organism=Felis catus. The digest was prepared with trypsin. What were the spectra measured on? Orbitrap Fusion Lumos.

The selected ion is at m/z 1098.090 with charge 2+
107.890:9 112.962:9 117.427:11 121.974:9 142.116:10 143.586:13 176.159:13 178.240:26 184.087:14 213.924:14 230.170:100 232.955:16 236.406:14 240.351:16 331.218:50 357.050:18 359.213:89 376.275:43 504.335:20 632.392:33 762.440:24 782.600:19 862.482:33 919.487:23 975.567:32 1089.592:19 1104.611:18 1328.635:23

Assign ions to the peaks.
y1 376.275
y2 504.335
y3 632.392
y5 862.482
y6 975.567
y7 1104.611
b1 359.213
a1 331.218
cleaved tag 230.170

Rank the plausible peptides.
1. [TMT6plex]-EPGLGFNFELTEQQK[TMT6plex], probability 0.99

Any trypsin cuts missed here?
Missed sites: 0.